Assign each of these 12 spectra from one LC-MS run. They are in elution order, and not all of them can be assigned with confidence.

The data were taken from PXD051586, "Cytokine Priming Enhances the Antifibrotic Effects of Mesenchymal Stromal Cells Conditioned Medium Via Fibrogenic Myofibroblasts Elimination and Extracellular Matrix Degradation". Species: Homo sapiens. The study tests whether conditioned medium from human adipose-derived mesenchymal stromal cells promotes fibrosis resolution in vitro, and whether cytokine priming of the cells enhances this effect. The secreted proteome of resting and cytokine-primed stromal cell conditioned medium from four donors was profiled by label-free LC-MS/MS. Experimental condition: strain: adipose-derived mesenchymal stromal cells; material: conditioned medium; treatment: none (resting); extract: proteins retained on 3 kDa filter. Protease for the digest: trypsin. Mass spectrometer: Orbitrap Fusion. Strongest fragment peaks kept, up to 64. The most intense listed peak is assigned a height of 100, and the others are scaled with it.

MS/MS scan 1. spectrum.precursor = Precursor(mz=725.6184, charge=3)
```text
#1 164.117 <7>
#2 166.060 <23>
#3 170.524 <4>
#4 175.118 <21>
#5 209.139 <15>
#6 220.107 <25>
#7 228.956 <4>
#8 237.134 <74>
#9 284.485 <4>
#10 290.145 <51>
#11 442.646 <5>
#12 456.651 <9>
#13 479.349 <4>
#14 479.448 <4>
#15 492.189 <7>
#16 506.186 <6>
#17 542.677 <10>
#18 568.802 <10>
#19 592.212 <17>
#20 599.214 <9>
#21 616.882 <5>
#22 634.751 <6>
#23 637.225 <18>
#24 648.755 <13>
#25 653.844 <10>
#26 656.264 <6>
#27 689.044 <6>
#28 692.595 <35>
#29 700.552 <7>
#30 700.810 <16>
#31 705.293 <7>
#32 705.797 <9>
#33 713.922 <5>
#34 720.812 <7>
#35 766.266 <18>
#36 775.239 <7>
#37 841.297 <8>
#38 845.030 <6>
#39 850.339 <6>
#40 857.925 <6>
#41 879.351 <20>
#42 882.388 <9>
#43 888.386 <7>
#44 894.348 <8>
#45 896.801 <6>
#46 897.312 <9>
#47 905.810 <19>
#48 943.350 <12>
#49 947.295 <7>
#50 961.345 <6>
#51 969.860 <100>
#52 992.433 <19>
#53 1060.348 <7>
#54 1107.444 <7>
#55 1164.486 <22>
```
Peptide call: unknown

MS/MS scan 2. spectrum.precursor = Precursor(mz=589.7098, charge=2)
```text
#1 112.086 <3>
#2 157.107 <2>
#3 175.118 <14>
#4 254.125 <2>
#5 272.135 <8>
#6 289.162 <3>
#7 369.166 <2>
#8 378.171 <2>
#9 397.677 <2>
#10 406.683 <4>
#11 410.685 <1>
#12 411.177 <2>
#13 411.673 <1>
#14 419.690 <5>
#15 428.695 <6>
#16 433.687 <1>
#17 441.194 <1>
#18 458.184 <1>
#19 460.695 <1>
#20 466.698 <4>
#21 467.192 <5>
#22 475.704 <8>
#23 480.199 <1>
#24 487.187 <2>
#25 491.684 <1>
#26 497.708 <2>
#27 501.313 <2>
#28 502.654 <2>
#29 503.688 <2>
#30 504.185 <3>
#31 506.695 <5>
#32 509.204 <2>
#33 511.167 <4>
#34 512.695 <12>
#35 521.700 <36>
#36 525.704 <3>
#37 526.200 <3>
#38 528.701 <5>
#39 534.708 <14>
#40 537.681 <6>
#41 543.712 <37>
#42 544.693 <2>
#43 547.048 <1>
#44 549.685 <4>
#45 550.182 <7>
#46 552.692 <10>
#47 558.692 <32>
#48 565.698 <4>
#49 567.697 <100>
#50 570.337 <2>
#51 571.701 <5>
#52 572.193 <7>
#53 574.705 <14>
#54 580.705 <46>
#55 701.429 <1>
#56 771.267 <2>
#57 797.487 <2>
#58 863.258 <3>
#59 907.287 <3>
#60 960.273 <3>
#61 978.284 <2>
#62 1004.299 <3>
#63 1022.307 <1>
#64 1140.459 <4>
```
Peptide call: C[Carboxymethyl]C[Carboxymethyl]TESLVNR with a calcium ion in place of two protons (+37.947 Da) (unlocalised)
Estimated confidence: moderate
Annotated peaks:
- prec-H2O++, 580.705
- y1, 175.118
- y2-NH3, 272.135
- y7++, 428.695
- y7-H2O++, 419.690
- immonium R-NH3, 112.086
- b8, 1004.299
- y2, 289.162
- y8++, 509.204
- y5-H2O, 570.337
- y6++, 378.171
- y1-H2O, 157.107
- y6-H2O++, 369.166
- y4, 501.313

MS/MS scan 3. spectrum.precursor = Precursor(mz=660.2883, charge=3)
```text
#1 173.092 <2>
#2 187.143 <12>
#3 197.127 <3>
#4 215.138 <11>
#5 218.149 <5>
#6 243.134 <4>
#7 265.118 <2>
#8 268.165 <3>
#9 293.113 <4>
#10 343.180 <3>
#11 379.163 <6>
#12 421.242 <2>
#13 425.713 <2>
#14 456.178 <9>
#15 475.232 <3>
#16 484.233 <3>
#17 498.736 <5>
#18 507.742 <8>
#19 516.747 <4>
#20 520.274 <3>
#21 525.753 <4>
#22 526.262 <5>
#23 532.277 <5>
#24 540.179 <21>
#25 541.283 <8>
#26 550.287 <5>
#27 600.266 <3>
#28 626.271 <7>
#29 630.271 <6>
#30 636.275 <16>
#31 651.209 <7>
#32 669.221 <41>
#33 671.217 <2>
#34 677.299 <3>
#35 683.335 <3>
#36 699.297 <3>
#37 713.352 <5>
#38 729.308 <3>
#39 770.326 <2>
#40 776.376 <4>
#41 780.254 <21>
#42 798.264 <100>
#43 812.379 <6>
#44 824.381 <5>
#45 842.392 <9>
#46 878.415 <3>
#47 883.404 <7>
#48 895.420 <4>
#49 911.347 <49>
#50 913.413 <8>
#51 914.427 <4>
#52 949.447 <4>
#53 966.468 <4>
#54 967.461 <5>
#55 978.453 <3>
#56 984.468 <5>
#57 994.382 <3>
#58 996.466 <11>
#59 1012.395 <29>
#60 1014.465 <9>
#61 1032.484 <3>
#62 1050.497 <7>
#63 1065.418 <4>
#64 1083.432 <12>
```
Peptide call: LAK[Hex]EYEATLEEC[Carboxymethyl]C[Carboxymethyl]AK
Estimated confidence: high
Chemical formula: C82H131N17O35S2
Cleavages seen: 8 of 14
Protein match: Albumin (ALB, P02769)
Location: 372-386
Annotated peaks:
- y6, 798.264
- y7, 911.347
- y5, 669.221
- y8, 1012.395
- y6-H2O, 780.254
- y4, 540.179
- y9, 1083.432
- internal-TL-CO, 187.143
- internal-TL, 215.138
- y7++, 456.178
- y5-H2O, 651.209
- b8-H2O, 1050.497
- y3, 379.163
- y2, 218.149
- b7, 967.461
- b7-H2O, 949.447
- b8-H2O++, 525.753
- internal-LE, 243.134
- internal-EY, 293.113
- y9-H2O, 1065.418
- b7-H2O++, 475.232
- b7++, 484.233
- b6-H2O, 878.415
- internal-TL-H2O, 197.127
- y8-H2O, 994.382
- internal-EY-CO, 265.118
- internal-AT, 173.092

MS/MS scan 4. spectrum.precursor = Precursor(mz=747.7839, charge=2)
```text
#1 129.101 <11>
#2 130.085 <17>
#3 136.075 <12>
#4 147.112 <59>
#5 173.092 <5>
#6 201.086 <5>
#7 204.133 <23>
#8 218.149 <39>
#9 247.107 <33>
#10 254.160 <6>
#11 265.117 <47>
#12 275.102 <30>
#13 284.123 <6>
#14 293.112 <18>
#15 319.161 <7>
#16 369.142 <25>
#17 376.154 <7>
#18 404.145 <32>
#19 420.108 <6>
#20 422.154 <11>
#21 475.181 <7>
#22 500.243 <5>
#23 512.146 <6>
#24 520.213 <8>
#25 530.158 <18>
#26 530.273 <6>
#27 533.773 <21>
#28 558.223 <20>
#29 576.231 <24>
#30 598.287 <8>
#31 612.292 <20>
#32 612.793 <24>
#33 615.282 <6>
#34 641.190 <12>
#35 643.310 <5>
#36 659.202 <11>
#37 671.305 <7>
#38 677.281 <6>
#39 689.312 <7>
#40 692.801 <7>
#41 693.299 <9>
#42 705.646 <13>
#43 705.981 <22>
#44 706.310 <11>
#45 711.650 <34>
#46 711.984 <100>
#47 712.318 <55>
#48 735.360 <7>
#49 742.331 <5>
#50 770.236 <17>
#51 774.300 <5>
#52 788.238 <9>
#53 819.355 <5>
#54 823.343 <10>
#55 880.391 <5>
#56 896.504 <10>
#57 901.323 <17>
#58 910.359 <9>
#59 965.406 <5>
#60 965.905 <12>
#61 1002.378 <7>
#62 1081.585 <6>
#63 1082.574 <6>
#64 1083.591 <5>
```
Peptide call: EYEATLEEC[Carboxymethyl]C[Trioxidation]AK
Estimated confidence: high
Chemical formula: C59H91N13O28S2
Cleavages seen: 10 of 11
Protein match: Albumin (ALB, P02769)
Location: 375-386
Annotated peaks:
- y1, 147.112
- a2, 265.117
- y2, 218.149
- b3-H2O, 404.145
- b2-H2O, 275.102
- y3, 369.142
- b5-H2O, 576.231
- y4, 530.158
- b2, 293.112
- y6-H2O, 770.236
- y1-NH3, 130.085
- y7, 901.323
- immonium Y, 136.075
- y5-H2O, 641.190
- y1-H2O, 129.101
- y5, 659.202
- b3, 422.154
- y6, 788.238
- y8, 1002.378
- b4-H2O, 475.181
- b6-H2O, 689.312
- y4-H2O, 512.146
- internal-EEC[Carboxymethyl], 420.108
- b8, 965.406
- internal-EA, 201.086
- internal-AT, 173.092

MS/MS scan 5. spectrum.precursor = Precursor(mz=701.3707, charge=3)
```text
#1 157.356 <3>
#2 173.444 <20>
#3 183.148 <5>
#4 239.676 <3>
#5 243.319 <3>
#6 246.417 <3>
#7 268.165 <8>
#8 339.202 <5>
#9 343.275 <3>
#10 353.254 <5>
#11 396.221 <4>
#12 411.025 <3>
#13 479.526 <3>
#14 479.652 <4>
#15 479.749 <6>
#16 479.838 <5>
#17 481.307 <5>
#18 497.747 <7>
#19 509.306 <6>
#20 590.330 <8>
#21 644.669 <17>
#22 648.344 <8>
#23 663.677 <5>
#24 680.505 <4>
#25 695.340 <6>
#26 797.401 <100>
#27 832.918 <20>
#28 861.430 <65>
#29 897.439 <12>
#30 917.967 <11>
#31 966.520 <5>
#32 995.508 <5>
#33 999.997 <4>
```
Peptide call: LGPLGAP[Oxidation]GEDGRP[Oxidation]GPPGSIGIR
Estimated confidence: very low
Alternatives: LGPLGAP[Oxidation]GEDGRPGPP[Oxidation]GSIGIR - very low
Positional isomers that this scan does not fully resolve.
Annotated peaks (best match):
- y16++, 797.401
- y18++, 861.430
- y17++, 832.918
- y20+++, 644.669
- y19++, 917.967
- b3, 268.165
- y12++, 590.330
- b6, 509.306
- internal-PLGA, 339.202
- y21+++, 663.677
- y10, 966.520

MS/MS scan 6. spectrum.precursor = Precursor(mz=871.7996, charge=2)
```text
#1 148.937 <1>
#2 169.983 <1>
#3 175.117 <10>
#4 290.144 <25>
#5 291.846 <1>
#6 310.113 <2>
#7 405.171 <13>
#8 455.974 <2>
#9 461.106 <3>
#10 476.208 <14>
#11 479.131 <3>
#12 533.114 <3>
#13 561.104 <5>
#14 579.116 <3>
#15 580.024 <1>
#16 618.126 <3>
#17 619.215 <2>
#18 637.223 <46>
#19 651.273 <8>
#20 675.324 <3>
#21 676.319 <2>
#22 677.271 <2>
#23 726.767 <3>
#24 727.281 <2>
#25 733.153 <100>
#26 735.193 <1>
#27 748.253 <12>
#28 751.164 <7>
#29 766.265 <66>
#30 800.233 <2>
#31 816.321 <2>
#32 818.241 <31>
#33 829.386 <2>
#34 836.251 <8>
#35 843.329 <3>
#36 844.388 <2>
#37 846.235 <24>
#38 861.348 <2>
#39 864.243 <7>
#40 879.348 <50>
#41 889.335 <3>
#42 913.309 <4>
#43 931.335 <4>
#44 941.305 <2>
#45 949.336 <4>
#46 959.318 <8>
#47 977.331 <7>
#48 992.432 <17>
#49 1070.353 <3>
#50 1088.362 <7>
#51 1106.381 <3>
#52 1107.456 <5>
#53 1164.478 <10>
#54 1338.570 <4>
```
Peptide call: EC[Trioxidation]C[Carboxymethyl]HGDLLEC[Carboxymethyl]ADDR
Estimated confidence: high
Chemical formula: C64H99N19O32S3
Cleavages seen: 11 of 13
Annotated peaks:
- b6-H2O, 733.153
- y6, 766.265
- y7, 879.348
- y5, 637.223
- y2, 290.144
- b7-H2O, 846.235
- y8, 992.432
- y4, 476.208
- y3, 405.171
- y6-H2O, 748.253
- y1, 175.117
- y10, 1164.478
- a7, 836.251
- y11++, 651.273
- b8-H2O, 959.318
- b9-H2O, 1088.362
- b6, 751.164
- b7, 864.243
- b8, 977.331
- b4-H2O, 561.104
- y9, 1107.456
- a8, 949.336
- b9, 1106.381
- b5-H2O, 618.126
- b4, 579.116
- internal-HGD, 310.113
- y5-H2O, 619.215

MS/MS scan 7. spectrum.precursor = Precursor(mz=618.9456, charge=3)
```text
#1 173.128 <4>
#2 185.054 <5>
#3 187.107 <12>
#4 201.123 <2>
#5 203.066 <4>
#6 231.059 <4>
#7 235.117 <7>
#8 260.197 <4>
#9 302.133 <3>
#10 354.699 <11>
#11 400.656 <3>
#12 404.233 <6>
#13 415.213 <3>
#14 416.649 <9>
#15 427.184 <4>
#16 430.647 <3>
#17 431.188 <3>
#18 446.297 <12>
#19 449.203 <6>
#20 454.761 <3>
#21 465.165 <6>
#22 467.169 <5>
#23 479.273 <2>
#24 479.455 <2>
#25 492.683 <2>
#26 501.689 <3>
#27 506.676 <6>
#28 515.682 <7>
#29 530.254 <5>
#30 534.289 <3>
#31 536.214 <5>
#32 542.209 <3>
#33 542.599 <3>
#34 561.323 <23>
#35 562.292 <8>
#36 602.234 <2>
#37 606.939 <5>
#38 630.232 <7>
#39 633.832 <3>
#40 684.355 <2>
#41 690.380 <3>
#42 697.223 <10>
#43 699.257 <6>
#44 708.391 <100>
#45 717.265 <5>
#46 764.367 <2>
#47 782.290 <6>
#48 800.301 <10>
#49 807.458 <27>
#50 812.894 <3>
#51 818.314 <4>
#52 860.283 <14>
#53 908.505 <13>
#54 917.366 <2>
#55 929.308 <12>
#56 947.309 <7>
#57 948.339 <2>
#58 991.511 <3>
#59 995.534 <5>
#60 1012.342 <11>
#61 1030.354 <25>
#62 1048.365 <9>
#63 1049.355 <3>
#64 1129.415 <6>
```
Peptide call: DDPHAC[Carboxymethyl]YSTVFDK[Carboxymethyl]LK
Estimated confidence: moderate
Annotated peaks:
- y5, 708.391
- y6, 807.458
- b9-H2O, 1030.354
- y4, 561.323
- b7, 860.283
- y7, 908.505
- y3, 446.297
- b8-H2O, 929.308
- y5++, 354.699
- b6, 697.223
- b9, 1048.365
- internal-PH, 235.117
- b8, 947.309
- b9-H2O++, 515.682
- internal-PHAC[Carboxymethyl]Y, 630.232
- y6++, 404.233
- b10-H2O, 1129.415
- internal-FDK[Carboxymethyl], 449.203
- internal-PHAC[Carboxymethyl], 467.169
- internal-PHAC[Carboxymethyl]YS, 717.265
- b5, 536.214
- y8, 995.534
- internal-TV-CO, 173.128
- b2, 231.059
- y2, 260.197
- a2, 203.066
- internal-DK[Carboxymethyl], 302.133
- y13++, 812.894
- b7++, 430.647
- y5-H2O, 690.380
- y7++, 454.761
- y12++, 764.367
- internal-TV, 201.123

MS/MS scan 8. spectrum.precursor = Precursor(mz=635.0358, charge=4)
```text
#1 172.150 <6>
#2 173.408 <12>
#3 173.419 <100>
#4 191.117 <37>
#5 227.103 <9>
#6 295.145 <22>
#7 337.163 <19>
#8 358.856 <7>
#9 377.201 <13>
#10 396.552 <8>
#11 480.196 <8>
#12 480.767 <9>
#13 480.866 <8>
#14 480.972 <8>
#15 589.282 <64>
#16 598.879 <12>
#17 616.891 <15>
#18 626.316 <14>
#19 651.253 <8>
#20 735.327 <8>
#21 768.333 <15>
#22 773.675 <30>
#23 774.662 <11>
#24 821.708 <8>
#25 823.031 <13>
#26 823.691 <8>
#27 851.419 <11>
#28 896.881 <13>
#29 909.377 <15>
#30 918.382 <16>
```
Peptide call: AFDEKLFTFHADIC[Carboxymethyl]TLPDTEK, carrying a calcium ion in place of two protons (+37.947 Da) at an undetermined site
Estimated confidence: low
Annotated peaks:
- y5, 589.282
- a2, 191.117
- y19+++, 773.675
- y5++, 295.145
- b15++, 918.382
- b15-H2O++, 909.377
- y3, 377.201
- b7, 851.419
- y11++, 651.253
- y12+++, 480.196
- y18+++, 735.327

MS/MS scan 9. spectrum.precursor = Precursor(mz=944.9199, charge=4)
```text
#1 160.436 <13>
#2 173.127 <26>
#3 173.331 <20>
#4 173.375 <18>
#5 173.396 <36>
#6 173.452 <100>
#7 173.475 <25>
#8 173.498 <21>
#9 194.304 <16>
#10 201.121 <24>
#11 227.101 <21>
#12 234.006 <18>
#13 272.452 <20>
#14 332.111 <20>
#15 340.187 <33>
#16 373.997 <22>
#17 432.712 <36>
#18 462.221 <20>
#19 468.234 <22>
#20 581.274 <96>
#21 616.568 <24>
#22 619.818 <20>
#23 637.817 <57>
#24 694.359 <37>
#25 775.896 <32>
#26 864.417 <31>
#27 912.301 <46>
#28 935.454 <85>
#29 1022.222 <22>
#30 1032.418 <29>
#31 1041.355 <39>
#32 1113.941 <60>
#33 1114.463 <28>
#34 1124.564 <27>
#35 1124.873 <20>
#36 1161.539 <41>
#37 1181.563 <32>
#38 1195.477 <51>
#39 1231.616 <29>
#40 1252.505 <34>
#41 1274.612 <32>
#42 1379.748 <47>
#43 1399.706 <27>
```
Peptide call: RHPYFYAPELLYYANKYN[Deamidated]GVFQEC[Carboxymethyl]C[Carboxymethyl]QAEDK
Estimated confidence: moderate
Alternatives: RHPYFYAPELLYYAN[Deamidated]KYNGVFQEC[Carboxymethyl]C[Carboxymethyl]QAEDK - very low
Positional isomers that this scan does not fully resolve.
Protein match: Albumin (ALB, P02769)
Location: 168-197
Annotated peaks (best match):
- b9++, 581.274
- b7, 935.454
- y18++, 1113.941
- b10++, 637.817
- y19++, 1195.477
- y7, 912.301
- b9, 1161.539
- y8, 1041.355
- b11++, 694.359
- b6++, 432.712
- internal-PEL, 340.187
- b12++, 775.896
- b19++, 1181.563
- b10, 1274.612
- b6, 864.417
- y17++, 1032.418
- b7++, 468.234
- internal-PE, 227.101
- y4, 462.221

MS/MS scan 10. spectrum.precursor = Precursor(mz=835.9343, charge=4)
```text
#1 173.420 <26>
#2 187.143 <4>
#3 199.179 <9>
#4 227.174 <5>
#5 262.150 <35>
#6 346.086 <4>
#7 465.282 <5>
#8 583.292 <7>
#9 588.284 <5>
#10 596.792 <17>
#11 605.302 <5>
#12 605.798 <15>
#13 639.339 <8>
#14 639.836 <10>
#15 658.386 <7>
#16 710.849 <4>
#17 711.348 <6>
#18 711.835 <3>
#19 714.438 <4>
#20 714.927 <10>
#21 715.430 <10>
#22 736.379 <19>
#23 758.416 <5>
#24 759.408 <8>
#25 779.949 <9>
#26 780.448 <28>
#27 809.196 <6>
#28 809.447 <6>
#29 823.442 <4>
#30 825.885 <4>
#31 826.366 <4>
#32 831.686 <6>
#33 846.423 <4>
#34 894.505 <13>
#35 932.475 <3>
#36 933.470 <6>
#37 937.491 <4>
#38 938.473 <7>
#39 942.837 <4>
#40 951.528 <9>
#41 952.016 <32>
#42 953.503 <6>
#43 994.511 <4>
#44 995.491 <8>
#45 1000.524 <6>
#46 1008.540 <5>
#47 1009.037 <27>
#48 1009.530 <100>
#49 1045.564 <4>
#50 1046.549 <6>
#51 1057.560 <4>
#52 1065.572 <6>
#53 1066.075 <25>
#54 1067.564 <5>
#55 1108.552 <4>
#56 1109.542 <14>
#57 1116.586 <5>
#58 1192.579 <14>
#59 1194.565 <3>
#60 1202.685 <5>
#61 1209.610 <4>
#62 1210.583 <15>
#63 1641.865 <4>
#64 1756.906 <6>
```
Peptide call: no reliable match

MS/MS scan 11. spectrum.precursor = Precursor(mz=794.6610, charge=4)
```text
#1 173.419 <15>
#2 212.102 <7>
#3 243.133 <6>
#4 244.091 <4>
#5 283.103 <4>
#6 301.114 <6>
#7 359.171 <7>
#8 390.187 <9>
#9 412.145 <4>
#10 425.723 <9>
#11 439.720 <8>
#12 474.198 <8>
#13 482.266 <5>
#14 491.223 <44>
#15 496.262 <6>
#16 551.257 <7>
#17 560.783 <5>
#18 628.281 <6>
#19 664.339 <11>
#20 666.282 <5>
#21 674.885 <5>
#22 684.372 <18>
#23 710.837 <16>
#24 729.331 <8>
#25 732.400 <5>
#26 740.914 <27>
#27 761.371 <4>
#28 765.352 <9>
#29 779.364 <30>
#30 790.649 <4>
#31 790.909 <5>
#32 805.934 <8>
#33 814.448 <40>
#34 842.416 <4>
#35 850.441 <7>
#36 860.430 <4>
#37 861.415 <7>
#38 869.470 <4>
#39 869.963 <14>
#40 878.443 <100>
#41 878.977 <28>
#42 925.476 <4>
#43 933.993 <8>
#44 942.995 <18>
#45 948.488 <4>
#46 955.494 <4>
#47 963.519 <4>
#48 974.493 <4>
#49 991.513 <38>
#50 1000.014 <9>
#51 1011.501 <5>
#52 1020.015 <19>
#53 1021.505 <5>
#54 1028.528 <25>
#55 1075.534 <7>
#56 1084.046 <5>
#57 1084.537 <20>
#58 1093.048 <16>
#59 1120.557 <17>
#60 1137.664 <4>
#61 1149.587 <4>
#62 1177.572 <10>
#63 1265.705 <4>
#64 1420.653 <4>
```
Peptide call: no reliable match

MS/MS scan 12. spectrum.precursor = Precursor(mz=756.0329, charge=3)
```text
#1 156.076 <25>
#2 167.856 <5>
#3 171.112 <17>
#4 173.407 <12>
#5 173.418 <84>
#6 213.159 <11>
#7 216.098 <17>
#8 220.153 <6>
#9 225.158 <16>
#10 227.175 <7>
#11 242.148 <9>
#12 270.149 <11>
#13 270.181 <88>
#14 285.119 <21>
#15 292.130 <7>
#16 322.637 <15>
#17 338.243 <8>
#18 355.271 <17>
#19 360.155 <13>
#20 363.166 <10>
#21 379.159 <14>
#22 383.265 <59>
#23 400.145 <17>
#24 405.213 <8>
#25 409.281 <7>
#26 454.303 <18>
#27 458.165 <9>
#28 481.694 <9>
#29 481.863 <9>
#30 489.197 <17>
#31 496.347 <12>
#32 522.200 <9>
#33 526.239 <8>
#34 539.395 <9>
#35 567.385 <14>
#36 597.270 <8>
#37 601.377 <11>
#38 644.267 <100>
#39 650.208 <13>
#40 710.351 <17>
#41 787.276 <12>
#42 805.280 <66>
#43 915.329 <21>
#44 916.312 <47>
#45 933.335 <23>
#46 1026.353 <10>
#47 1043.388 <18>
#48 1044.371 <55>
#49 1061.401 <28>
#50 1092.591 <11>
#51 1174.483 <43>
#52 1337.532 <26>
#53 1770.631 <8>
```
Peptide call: GLVLIAFSQYLQQC[Carboxymethyl]PFDEH
Estimated confidence: very high
Chemical formula: C104H152N24O31S
Cleavages seen: 14 of 18
Protein match: Albumin (ALB, P02769)
Location: 45-63
Annotated peaks:
- y5, 644.267
- b3, 270.181
- y6, 805.280
- b4, 383.265
- y8-NH3, 1044.371
- y7-NH3, 916.312
- y9, 1174.483
- y8, 1061.401
- y10, 1337.532
- y1, 156.076
- y7, 933.335
- y2, 285.119
- y7-H2O, 915.329
- y8-H2O, 1043.388
- a4, 355.271
- b2, 171.112
- internal-SQ, 216.098
- y3, 400.145
- internal-PFDE, 489.197
- y5++, 322.637
- b6, 567.385
- internal-SQY, 379.159
- internal-PFD, 360.155
- b5, 496.347
- y6-H2O, 787.276
- internal-LV, 213.159
- internal-FSQ, 363.166
- internal-LQ, 242.148
- y8-H2O++, 522.200
- y7-H2O++, 458.165
- internal-QYL, 405.213
- internal-QY, 292.130
- internal-LI, 227.175